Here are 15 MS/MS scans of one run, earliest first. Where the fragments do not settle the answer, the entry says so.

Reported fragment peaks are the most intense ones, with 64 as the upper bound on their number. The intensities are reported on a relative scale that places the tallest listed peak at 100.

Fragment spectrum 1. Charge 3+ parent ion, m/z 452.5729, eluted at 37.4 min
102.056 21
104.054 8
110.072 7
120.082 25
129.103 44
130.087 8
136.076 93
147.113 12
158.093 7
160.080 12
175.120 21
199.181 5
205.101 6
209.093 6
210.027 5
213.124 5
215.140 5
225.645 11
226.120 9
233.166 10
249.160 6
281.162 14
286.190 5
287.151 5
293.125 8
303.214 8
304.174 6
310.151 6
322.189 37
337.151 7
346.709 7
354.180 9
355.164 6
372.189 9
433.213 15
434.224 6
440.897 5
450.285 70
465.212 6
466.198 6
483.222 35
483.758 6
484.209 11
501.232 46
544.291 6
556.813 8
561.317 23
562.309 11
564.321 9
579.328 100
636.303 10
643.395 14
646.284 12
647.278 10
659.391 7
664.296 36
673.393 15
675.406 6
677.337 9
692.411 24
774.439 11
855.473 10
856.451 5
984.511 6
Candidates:
  [Formyl]-TNKEYLEFRK | probable, 90%
PTMs: formylation on the N-terminus; Elemental formula: C61H94N16O19; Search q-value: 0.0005
Marked peaks:
ion	m/z
y1	147.113
y2	303.214
y3	450.285
y3^2+	225.645
y4	579.328
y5	692.411
y5^2+	346.709
y6	855.473
y7	984.511
y8^2+	556.813
b3	372.189
b4	501.232
b5	664.296
y1-18	129.103
y1-17	130.087
y2-17	286.190
y4-18	561.317
y4-18^2+	281.162
y7-18^2+	483.758
b3-18	354.180
b3-17	355.164
b4-18	483.222
b4-17	484.209
b5-18	646.284
a1	102.056
a5	636.303
imm(F)	120.082
imm(Y)	136.076

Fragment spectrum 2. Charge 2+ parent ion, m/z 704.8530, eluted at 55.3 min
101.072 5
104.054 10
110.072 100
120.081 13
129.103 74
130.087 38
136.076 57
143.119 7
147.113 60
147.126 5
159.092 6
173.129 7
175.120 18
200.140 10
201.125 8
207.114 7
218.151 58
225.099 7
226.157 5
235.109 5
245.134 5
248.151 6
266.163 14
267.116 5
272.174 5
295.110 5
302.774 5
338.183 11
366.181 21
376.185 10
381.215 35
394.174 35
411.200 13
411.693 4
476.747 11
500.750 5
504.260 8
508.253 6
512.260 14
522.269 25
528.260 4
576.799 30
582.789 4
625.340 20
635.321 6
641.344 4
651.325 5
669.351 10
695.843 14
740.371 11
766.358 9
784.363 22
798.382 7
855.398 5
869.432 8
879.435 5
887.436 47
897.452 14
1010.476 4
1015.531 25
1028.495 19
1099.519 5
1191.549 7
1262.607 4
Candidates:
  [Formyl]-LDHKFDLMYAK | probable, 85%
PTMs: formylation on the N-terminus; Elemental formula: C65H97N15O18S; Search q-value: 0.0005
Marked peaks:
ion	m/z
y1	147.113
y2	218.151
y3	381.215
y4	512.260
y5	625.340
y6	740.371
y7	887.436
y8	1015.531
y9^2+	576.799
b3	394.174
b4	522.269
b6	784.363
b7	897.452
b8	1028.495
b9	1191.549
b10	1262.607
y1-18	129.103
y1-17	130.087
y2-18	200.140
y2-17	201.125
y7-18	869.432
b4-18	504.260
b5-18	651.325
b6-18	766.358
b7-18	879.435
b8-18	1010.476
a3	366.181
p-18^2+	695.843
YA-28 internal	207.114
YA internal	235.109
LM internal	245.134
HK internal	266.163
MY-28 internal	267.116
MY internal	295.110
DHKF internal	528.260
imm(M)	104.054
imm(H)	110.072
imm(F)	120.081
imm(Y)	136.076

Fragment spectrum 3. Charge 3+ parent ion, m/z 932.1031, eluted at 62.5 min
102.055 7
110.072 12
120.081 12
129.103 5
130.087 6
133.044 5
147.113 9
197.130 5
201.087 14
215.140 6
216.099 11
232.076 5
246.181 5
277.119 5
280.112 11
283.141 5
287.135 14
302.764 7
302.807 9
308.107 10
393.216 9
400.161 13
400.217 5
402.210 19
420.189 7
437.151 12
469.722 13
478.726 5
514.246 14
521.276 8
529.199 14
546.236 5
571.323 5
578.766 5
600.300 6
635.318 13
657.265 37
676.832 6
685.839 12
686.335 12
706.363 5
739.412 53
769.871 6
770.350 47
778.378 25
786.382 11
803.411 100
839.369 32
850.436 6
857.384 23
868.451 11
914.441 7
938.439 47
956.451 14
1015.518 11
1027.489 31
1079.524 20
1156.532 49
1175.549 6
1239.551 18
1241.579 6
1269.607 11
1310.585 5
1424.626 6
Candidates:
  [Formyl]-AYHEQLSVAEITNAC[Carbamidomethyl]FEPANQM[Oxidation]VK | probable, 90%
PTMs: formylation on the N-terminus, carbamidomethylation on C15 and oxidation on M22; Elemental formula: C120H184N32O41S2; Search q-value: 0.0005
Marked peaks:
ion	m/z
y1	147.113
y2	246.181
y3	393.216
y4	521.276
y5	635.318
y6	706.363
y7	803.411
y7^2+	402.210
y9	1079.524
y10	1239.551
y11	1310.585
y12	1424.626
b3	400.161
b4	529.199
b5	657.265
b6	770.350
b7	857.384
b8	956.451
b8^2+	478.726
b9	1027.489
b9^2+	514.246
b10	1156.532
b10^2+	578.766
b11	1269.607
b12^2+	685.839
b14^2+	778.378
y1-18	129.103
y1-17	130.087
y5-64	571.323
y7-64	739.412
y7-17	786.382
y8-64	868.451
y8-18	914.441
y9-64	1015.518
y10-64	1175.549
b7-18	839.369
b7-18^2+	420.189
b8-18	938.439
b8-18^2+	469.722
b12-18^2+	676.832
b14-17^2+	769.871
IT-18 internal	197.130
AE internal	201.087
IT internal	215.140
TN internal	216.099
AC[Carbamidomethyl] internal	232.076
FE internal	277.119
C[Carbamidomethyl]F-28 internal	280.112
PAN internal	283.141
TNA internal	287.135
C[Carbamidomethyl]F internal	308.107
ITNA internal	400.217
C[Carbamidomethyl]FE internal	437.151
imm(E)	102.055
imm(H)	110.072
imm(F)	120.081
imm(C(cam))	133.044
b12^2+ isotope	686.335

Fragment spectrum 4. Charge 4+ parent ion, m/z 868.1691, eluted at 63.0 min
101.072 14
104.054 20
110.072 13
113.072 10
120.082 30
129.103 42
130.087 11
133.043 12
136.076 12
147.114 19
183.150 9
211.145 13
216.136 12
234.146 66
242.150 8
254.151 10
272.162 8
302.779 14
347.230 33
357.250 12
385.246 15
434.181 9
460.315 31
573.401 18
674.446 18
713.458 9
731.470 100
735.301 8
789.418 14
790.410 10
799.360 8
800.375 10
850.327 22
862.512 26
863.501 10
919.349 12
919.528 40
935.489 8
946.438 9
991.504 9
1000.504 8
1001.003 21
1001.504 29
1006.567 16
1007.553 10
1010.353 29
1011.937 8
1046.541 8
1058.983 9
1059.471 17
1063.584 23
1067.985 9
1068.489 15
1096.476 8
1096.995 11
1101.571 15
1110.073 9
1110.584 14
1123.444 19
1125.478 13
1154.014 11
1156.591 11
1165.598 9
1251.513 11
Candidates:
  KE[Methyl]SESC[Carbamidomethyl]DC[Carbamidomethyl]LQGFQLTHSLGGGTGSGMGTLLISK | probable, 85%
PTMs: methylation on E2, carbamidomethylation on C6 and carbamidomethylation on C8; Elemental formula: C144H237N41O52S3; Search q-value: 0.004
Marked peaks:
ion	m/z
y1	147.114
y2	234.146
y3	347.230
y4	460.315
y5	573.401
y6	674.446
y7	731.470
y8	862.512
y9	919.528
y10	1006.567
y11	1063.584
y23^2+	1110.073
y31^4+	800.375
b2	272.162
b6	735.301
b7	850.327
b8	1010.353
b9	1123.444
b10	1251.513
b18^2+	1067.985
y1-18	129.103
y1-17	130.087
y2-18	216.136
y7-18	713.458
y20-17^2+	935.489
y23-17^2+	1101.571
y24-17^2+	1165.598
b2-18	254.151
b18-18^2+	1058.983
b18-17^2+	1059.471
LQ internal	242.150
GTLL internal	385.246
imm(Q)	101.072
imm(M)	104.054
imm(H)	110.072
imm(F)	120.082
imm(C(cam))	133.043
b18^2+ isotope	1068.489
y23^2+ isotope	1110.584

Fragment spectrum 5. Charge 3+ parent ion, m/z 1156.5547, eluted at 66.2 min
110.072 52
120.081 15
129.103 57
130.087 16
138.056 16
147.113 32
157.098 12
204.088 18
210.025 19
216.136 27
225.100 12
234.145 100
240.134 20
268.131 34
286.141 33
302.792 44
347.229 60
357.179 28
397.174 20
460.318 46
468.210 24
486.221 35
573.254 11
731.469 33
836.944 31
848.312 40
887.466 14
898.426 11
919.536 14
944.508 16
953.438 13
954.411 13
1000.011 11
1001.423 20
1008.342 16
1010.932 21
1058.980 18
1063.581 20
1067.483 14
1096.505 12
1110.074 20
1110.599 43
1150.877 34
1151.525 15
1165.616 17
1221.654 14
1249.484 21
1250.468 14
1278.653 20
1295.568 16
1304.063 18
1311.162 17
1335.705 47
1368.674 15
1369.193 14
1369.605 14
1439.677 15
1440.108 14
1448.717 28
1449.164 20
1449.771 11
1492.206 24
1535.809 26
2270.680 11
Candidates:
  [Formyl]-KEAESC[Carbamidomethyl]DC[Carbamidomethyl]LQGFQLTHSLGGGTGSGMGTLLISK | probable, 85%
  K[Formyl]EAESC[Carbamidomethyl]DC[Carbamidomethyl]LQGFQLTHSLGGGTGSGMGTLLISK | unlikely, 5%
PTMs: formylation on the N-terminus, carbamidomethylation on C6 and carbamidomethylation on C8; Elemental formula: C144H235N41O52S3; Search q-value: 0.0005
Marked peaks (first sequence):
ion	m/z
y1	147.113
y2	234.145
y3	347.229
y4	460.318
y7	731.469
y9	919.536
y11	1063.581
y13	1221.654
y15	1335.705
y17	1535.809
y18^2+	836.944
y19^2+	887.466
y23^2+	1110.074
b1	157.098
b2	286.141
b3	357.179
b4	486.221
b5	573.254
b7	848.312
b8	1008.342
b10	1249.484
y1-17	130.087
y2-18	216.136
y28-17^2+	1439.677
b2-18	268.131
b4-18	468.210
b17-18^2+	1001.423
a1	129.103
p-17^3+	1150.877
HS internal	225.100
imm(H)	110.072
imm(F)	120.081

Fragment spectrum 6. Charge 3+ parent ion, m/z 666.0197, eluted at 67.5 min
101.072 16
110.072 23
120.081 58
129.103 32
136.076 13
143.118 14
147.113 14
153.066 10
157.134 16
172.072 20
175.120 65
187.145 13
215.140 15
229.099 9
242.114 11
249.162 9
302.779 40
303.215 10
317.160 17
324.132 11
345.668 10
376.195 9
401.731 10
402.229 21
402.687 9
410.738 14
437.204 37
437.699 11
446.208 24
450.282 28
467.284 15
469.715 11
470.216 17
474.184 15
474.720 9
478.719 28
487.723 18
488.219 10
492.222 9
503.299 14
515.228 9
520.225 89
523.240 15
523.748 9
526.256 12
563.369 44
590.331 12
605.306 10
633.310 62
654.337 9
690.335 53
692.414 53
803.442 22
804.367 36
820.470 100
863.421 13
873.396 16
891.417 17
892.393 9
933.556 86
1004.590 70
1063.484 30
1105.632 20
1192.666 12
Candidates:
  MSAT[Dehydrated]FIGNSTAIQELFKR | possible, 40%
  MS[Dehydrated]ATFIGNSTAIQELFKR | unlikely, 35%
  MSATFIGNS[Dehydrated]TAIQELFKR | unlikely, 5%
Marked peaks (first sequence):
ion	m/z
y1	175.120
y2	303.215
y3	450.282
y4	563.369
y5	692.414
y6	820.470
y6^2+	410.738
y7	933.556
y7^2+	467.284
y8	1004.590
y9	1105.632
y10	1192.666
b5	520.225
b6	633.310
b7	690.335
b8	804.367
b9	891.417
b11	1063.484
y6-17	803.442
y6-18^2+	401.731
y6-17^2+	402.229
b9-18	873.396
GN internal	172.072
SAT[Dehydrated] internal	242.114
imm(Q)	101.072
imm(F)	120.081

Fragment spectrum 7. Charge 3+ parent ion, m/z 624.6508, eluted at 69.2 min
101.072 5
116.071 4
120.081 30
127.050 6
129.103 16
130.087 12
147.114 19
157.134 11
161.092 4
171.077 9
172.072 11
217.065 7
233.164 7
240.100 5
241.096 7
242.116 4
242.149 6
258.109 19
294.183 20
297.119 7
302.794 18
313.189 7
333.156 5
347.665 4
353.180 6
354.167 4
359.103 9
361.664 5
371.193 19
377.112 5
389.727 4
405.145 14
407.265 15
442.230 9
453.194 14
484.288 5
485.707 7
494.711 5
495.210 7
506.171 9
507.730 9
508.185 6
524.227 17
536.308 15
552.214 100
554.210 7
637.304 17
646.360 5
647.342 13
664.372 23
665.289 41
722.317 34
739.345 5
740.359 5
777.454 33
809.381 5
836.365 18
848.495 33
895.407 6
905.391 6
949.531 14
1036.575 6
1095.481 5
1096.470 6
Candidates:
  M[Oxidation]S[Dehydrated]STFIGNSTAIQELFK | possible, 50%
  M[Oxidation]SST[Dehydrated]FIGNSTAIQELFK | unlikely, 20%
  M[Oxidation]SS[Dehydrated]TFIGNSTAIQELFK | unlikely, 15%
Marked peaks (first sequence):
ion	m/z
y1	147.114
y2	294.183
y3	407.265
y4	536.308
y5	664.372
y6	777.454
y7	848.495
y8	949.531
y9	1036.575
b2	217.065
b4	405.145
b5	552.214
b6	665.289
b7	722.317
b8	836.365
b11	1095.481
y1-18	129.103
y1-17	130.087
y5-18	646.360
y5-17	647.342
b3-64	240.100
b9-18	905.391
a6	637.304
GN internal	172.072
IQ internal	242.149
QE internal	258.109
AIQ internal	313.189
IQE internal	371.193
AIQE internal	442.230
imm(Q)	101.072
imm(F)	120.081

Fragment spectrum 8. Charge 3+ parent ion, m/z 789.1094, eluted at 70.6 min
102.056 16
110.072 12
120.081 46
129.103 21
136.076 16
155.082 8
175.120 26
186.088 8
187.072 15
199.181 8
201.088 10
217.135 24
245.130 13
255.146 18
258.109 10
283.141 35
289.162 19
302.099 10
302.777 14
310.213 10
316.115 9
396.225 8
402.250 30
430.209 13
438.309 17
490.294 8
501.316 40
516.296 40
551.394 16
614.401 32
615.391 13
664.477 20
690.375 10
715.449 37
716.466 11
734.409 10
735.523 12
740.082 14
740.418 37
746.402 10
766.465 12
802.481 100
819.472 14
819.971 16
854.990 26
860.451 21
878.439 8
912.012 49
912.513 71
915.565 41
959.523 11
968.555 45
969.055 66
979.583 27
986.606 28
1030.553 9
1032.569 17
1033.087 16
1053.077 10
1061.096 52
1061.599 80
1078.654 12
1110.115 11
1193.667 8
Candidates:
  FPGQLNAD[Dehydrated]LRKLAVNMVPFPR | likely, 75%
Marked peaks:
ion	m/z
y1	175.120
y4	516.296
y6	746.402
y7	860.451
y8	959.523
y9	1030.553
y14^2+	819.472
y15^2+	854.990
y16^2+	912.012
y17^2+	968.555
y19^2+	1061.096
y20^3+	740.082
b2	245.130
b4	430.209
y2-17	255.146
a2	217.135
PGQ internal	283.141
PGQL internal	396.225
imm(F)	120.081
y14^2+ isotope	819.971
y16^2+ isotope	912.513
y17^2+ isotope	969.055
y19^2+ isotope	1061.599

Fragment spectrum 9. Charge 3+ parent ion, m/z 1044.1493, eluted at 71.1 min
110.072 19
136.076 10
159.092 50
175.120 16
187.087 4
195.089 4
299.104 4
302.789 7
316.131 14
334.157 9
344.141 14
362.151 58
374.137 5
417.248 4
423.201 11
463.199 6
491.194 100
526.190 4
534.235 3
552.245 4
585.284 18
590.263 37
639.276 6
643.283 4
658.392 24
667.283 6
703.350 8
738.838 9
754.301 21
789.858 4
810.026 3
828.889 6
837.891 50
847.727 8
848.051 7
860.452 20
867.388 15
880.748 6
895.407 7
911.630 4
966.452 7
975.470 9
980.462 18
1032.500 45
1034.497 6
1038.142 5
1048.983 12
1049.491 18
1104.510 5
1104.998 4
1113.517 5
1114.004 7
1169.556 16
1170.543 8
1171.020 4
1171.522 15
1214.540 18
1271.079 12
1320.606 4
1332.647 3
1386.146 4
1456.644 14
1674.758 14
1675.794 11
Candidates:
  [Formyl]-FWEVISDEHGIDPTGSYHGDSDLQLER | probable, 85%
PTMs: formylation on the N-terminus; Elemental formula: C137H196N36O49; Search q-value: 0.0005
Marked peaks:
ion	m/z
y1	175.120
y3	417.248
y5	658.392
y7	860.452
y8	975.470
y9	1032.500
y10	1169.556
y10^2+	585.284
y13^2+	738.838
y15	1674.758
y15^2+	837.891
y16^2+	895.407
y18^2+	980.462
y19^2+	1048.983
y20^2+	1113.517
y21^2+	1171.020
y22^2+	1214.540
y23^2+	1271.079
y24^2+	1320.606
y24^3+	880.748
b2	362.151
b3	491.194
b4	590.263
b5	703.350
b9	1171.522
b12	1456.644
y15-18^2+	828.889
y20-18^2+	1104.510
y20-17^2+	1104.998
b2-18	344.141
a2	334.157
a3	463.199
p-18^3+	1038.142
HG internal	195.089
WE internal	316.131
HGID internal	423.201
PTGSYH internal	643.283
imm(H)	110.072
imm(Y)	136.076
imm(W)	159.092
y19^2+ isotope	1049.491

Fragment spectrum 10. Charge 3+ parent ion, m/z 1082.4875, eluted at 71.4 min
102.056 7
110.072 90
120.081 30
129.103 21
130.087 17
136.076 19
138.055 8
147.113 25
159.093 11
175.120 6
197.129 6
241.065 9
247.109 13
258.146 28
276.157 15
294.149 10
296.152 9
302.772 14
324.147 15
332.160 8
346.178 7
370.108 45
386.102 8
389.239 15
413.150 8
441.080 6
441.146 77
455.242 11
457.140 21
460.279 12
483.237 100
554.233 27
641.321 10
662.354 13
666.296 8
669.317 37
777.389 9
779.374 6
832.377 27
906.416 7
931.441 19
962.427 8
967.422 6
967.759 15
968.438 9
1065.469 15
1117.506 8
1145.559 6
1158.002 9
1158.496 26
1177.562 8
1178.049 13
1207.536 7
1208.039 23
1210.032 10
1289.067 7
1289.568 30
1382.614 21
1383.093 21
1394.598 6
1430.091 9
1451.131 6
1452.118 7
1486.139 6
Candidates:
  [Formyl]-AFVHWYVGEGMEEGEFSEAREDMAALEK | probable, 85%
PTMs: formylation on the N-terminus; Elemental formula: C143H205N35O48S2; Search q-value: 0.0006
Marked peaks:
ion	m/z
y1	147.113
y2	276.157
y3	389.239
y4	460.279
y6	662.354
y7	777.389
y8	906.416
y21^2+	1158.002
y22^2+	1207.536
y23^2+	1289.067
y25^3+	967.422
b2	247.109
b3	346.178
b4	483.237
b5	669.317
b6	832.377
b7	931.441
b9	1117.506
y1-18	129.103
y1-17	130.087
y2-18	258.146
y17-17^2+	962.427
a4	455.242
a5	641.321
HW-28 internal	296.152
HW internal	324.147
imm(E)	102.056
imm(H)	110.072
imm(F)	120.081
imm(Y)	136.076
imm(W)	159.093
y25^3+ isotope	967.759

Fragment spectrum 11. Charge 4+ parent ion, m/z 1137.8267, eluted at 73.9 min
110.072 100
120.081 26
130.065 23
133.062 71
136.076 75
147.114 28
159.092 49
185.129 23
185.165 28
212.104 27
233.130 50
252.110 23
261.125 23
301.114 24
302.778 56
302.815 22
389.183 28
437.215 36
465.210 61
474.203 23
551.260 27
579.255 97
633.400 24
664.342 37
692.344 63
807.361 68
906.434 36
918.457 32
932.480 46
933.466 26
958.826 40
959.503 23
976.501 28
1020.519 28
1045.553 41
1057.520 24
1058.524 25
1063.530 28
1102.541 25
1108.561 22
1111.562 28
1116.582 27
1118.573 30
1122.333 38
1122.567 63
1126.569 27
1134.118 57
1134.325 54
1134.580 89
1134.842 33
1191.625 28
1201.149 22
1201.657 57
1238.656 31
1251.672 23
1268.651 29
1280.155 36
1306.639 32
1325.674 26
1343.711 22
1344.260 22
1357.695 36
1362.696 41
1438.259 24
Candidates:
  LGEHNIDVLEGNEQFINAAK[Carbamidomethyl]IITHPNFNGNTLDNDIM[Oxidation]LIK | unlikely, 10%
  LGEHNIDVLEGNEQFINAAKIITH[Carbamidomethyl]PNFNGNTLDNDIM[Oxidation]LIK | unlikely, 10%
  LGEHNID[Carbamidomethyl]VLEGNEQFINAAKIITHPNFNGNTLDNDIM[Oxidation]LIK | unlikely, 5%
  LGEHNIDVLEGNE[Carbamidomethyl]QFINAAKIITHPNFNGNTLDNDIM[Oxidation]LIK | unlikely, 5%
Marked peaks (first sequence):
ion	m/z
y1	147.114
y5	633.400
y10	1191.625
y12	1362.696
b4	437.215
b5	551.260
b6	664.342
b22^2+	1238.656
b24^2+	1357.695
y8-18	959.503
b10-18	1102.541
b23-18^2+	1280.155
EGN internal	301.114
imm(H)	110.072
imm(F)	120.081

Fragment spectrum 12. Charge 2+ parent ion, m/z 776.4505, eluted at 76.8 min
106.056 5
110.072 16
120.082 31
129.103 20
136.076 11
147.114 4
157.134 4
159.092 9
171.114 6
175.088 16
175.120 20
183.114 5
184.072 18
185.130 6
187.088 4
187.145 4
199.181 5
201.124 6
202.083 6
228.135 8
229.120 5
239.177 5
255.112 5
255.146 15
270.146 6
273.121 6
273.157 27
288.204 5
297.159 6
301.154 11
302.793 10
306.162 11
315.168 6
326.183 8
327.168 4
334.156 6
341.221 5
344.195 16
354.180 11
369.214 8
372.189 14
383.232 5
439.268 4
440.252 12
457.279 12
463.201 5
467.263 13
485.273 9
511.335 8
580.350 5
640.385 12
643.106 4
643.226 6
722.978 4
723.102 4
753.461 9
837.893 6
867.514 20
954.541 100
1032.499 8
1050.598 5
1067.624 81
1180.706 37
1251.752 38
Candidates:
  GSGVALLSNLE[Dehydrated]QLLR | likely, 65%
Marked peaks:
ion	m/z
y1	175.120
y2	288.204
y5	640.385
y6	753.461
y7	867.514
y8	954.541
y9	1067.624
y10	1180.706
y11	1251.752
b3	202.083
b4	301.154
b5	372.189
b6	485.273
y4-18	511.335
y9-17	1050.598
b3-18	184.072
b5-18	354.180
b6-18	467.263
b7-18	580.350
a4	273.157
a5	344.195
a6	457.279
AL-28 internal	157.134
VA internal	171.114
LS-18 internal	183.114
AL internal	185.130
LS internal	201.124
NL internal	228.135
LSN-18 internal	297.159
LSN internal	315.168
GVAL internal	341.221

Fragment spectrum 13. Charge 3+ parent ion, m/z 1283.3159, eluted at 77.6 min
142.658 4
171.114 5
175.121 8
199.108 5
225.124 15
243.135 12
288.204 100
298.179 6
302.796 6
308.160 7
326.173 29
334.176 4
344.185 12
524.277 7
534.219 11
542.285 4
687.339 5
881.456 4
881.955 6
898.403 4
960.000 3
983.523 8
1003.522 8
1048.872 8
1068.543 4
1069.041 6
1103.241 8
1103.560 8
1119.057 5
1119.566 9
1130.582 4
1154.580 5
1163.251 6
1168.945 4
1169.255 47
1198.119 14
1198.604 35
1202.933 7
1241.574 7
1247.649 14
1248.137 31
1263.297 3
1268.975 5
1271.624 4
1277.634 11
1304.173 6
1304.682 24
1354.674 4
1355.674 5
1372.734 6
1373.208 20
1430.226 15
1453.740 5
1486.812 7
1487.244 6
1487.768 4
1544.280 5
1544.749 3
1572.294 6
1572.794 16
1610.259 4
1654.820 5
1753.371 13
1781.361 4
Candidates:
  [Formyl]-LTTPTYGDLNHLVSATMSGVTTC[Carbamidomethyl]LRFPGQLNADLR | unlikely, 35%
Marked peaks:
ion	m/z
y1	175.121
y2	288.204
y9	983.523
y10	1130.582
y15^2+	881.456
y19^2+	1068.543
y20^2+	1119.057
y21^2+	1154.580
y22^2+	1198.119
y23^2+	1247.649
y24^2+	1304.173
y29^2+	1572.294
b2	243.135
b3	344.185
b5	542.285
b11	1241.574
b12	1354.674
b13	1453.740
b2-18	225.124
b3-18	326.173
b5-18	524.277
b6-18	687.339
p-17^3+	1277.634
TP-28 internal	171.114
TP internal	199.108
PTYGD internal	534.219
y15^2+ isotope	881.955
y19^2+ isotope	1069.041
y20^2+ isotope	1119.566
b12 isotope	1355.674
y29^2+ isotope	1572.794

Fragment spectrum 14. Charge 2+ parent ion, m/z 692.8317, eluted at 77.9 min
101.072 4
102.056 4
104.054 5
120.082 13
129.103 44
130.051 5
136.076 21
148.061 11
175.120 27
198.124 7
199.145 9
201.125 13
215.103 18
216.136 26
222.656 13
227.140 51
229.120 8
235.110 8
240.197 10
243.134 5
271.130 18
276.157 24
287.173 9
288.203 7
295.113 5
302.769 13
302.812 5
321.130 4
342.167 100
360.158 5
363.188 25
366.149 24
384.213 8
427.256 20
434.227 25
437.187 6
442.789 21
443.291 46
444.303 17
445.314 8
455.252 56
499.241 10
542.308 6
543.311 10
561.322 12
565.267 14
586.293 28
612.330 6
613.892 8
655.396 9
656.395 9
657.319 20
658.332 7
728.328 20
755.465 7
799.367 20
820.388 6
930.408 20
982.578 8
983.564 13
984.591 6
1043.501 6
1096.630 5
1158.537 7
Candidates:
  [Formyl]-VVDLMAYMASKE | probable, 90%
PTMs: formylation on the N-terminus; Elemental formula: C60H97N13O20S2; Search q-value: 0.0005
Marked peaks:
ion	m/z
y1	148.061
y2	276.157
y3	363.188
y4	434.227
y5	565.267
y6	728.328
y7	799.367
y8	930.408
y9	1043.501
b2	227.140
b3	342.167
b4	455.252
b5	586.293
b7	820.388
y1-18	130.051
a2	199.145
a4	427.256
SK-18 internal	198.124
DL-28 internal	201.125
VD internal	215.103
SK internal	216.136
DL internal	229.120
AY internal	235.110
ASK internal	287.173
YM internal	295.113
DLM internal	360.158
MAY internal	366.149
AYMA internal	437.187
imm(E)	102.056
imm(M)	104.054
imm(Y)	136.076

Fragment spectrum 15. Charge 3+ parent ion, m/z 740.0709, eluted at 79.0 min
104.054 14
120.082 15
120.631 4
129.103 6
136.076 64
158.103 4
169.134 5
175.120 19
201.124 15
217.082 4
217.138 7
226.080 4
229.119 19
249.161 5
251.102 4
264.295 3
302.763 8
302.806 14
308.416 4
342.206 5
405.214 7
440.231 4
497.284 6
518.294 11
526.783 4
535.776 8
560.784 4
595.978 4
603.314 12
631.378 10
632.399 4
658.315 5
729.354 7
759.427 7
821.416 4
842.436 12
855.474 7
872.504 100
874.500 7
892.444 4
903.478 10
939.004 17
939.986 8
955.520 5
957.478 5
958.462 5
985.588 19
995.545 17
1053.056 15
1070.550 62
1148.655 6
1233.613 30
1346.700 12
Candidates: not identified

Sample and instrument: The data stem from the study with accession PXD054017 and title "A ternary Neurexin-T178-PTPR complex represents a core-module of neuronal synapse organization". Species in the dataset: Mus musculus and Rattus norvegicus. Protein cleavage by trypsin. Acquired with HCD fragmentation.